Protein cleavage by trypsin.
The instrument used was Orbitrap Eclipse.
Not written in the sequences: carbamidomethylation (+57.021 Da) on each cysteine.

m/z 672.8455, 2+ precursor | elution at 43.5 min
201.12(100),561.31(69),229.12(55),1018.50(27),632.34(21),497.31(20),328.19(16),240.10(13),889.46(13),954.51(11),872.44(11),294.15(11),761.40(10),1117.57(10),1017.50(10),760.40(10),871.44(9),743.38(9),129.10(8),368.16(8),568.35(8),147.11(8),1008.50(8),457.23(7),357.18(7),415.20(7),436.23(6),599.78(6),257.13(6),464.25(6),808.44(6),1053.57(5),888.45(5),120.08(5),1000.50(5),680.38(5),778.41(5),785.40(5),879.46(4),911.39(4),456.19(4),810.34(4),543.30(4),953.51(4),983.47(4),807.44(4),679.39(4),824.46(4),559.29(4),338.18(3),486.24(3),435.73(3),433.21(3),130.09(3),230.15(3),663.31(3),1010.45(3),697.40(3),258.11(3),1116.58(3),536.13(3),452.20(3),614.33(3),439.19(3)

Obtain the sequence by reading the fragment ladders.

Precursor neutral mass is 1343.676 Da (m/z 672.8455, charge state 2+).

Beginning at water plus a proton (19.018), read the y ions from the C-terminus:
y1 147.11: +128.09 = K
y2 294.15: +147.04 = M(+15.99)
y4 464.25: +170.10 = a gap (could be A + V, or G + L/I, in either order)
y5 561.31: +97.06 = P
y6 632.34: +71.03 = A
y7 760.40: +128.06 = Q
y9 1017.50: +257.10 = a gap (could be A + W, or C(+57.02) + P, or E + Q, in either order)
y10 1116.58: +99.08 = V
Delta (MH+ - last y): 228.10 = a gap (could be D + L/I, or E + V, or M + P, or N + N, in either order)

b series | from N-terminus | start H+ (1.007):
b2 229.12: +228.11 = a gap (could be D + L/I, or E + V, or M + P, in either order)
b3 328.19: +99.07 = V
b4 457.23: +129.04 = E

Given the precursor mass, the b ion at 457.23 and the y ion at 760.40 break bonds that are 128.06 apart: Q

What the steps support is [gap 228.11]VEQQAP[gap 170.10]M[Oxidation]K; they leave the rest open.

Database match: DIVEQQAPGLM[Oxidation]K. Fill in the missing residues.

The gap of 228.11 is DI, calculated 228.111.
The gap of 170.10 is GL, calculated 170.106.
Whole peptide: calculated 1343.676 Da, measured 1343.676.

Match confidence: 0.99
Matched peaks: 201.12 (a2) | 561.31 (y5) | 229.12 (b2) | 632.34 (y6) | 497.31 (y5-CH4SO) | 328.19 (b3) | 240.10 (internal EQ-H2O) | 294.15 (y2) | 1017.50 (y9) | 760.40 (y7) | 871.44 (y8-NH3) | 743.38 (y7-NH3) | 129.10 (y1-H2O) | 568.35 (y6-CH4SO) | 147.11 (y1) | 457.23 (b4) | 357.18 (internal VEQ) | 415.20 (internal PGLM[Oxidation]) | 257.13 (internal QQ) | 464.25 (y4) | 953.51 (y9-CH4SO) | 130.09 (y1-NH3) | 258.11 (internal EQ) | 1116.58 (y10)